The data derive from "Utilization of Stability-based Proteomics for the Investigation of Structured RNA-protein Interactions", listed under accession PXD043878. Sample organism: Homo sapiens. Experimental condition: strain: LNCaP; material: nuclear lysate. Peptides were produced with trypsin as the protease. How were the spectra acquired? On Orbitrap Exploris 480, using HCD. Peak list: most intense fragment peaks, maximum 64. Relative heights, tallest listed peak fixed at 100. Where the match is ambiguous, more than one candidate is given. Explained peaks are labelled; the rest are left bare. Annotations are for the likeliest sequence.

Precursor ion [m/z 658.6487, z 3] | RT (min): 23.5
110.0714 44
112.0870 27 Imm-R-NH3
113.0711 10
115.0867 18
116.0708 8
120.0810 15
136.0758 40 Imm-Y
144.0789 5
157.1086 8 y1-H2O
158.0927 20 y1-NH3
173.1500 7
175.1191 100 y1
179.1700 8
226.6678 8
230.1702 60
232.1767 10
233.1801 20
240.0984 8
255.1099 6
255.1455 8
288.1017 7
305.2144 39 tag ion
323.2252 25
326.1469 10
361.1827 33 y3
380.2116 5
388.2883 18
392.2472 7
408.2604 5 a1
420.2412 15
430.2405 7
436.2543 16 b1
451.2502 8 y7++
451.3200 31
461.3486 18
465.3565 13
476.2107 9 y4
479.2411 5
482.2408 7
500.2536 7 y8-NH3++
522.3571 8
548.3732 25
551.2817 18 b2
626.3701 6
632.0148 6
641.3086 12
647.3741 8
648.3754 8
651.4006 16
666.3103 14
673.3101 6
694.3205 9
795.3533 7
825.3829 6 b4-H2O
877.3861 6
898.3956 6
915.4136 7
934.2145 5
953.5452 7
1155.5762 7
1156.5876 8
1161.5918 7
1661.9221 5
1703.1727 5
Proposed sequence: (+304.21)-MDYEDDRLRDGER - 0.99
Molecular formula: C74[13C]7H129N23[15N]2O30S
Calculated mass: 1972.9233 Da
Mass error: +0.5 ppm
Cleavages seen: 6 of 12
Protein: Matrin-3 (MATR3, P43243)
Location: 217-229